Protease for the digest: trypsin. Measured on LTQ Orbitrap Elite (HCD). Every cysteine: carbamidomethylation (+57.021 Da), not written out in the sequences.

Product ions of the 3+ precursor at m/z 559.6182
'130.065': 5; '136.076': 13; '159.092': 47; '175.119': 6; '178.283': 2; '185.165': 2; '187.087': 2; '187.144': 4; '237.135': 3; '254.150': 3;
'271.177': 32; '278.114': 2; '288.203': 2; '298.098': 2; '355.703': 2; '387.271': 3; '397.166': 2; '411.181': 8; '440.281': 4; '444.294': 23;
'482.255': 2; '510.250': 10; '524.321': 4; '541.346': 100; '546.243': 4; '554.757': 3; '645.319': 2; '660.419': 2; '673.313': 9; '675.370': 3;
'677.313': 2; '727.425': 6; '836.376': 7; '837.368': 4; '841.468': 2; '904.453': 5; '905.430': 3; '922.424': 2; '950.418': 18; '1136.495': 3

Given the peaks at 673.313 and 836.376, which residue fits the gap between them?
Gap 163.063: tyrosine (Y), residue mass 163.063.

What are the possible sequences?
LCHVYYNWPGVIR (prob. 99%)

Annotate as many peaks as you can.
136.076 (Imm-Y) | 159.092 (Imm-W) | 175.119 (y1) | 237.135 (internal HV) | 254.150 (internal PGV) | 271.177 (y5++) | 278.114 (internal YN) | 288.203 (y2) | 298.098 (internal CH) | 355.703 (y6-NH3++) | 387.271 (y3) | 397.166 (internal CHV) | 411.181 (b3) | 444.294 (y4) | 482.255 (a4) | 510.250 (b4) | 524.321 (y5-NH3) | 541.346 (y5) | 645.319 (a5) | 673.313 (b5) | 727.425 (y6) | 836.376 (b6) | 841.468 (y7) | 922.424 (a7) | 950.418 (b7) | 1136.495 (b8)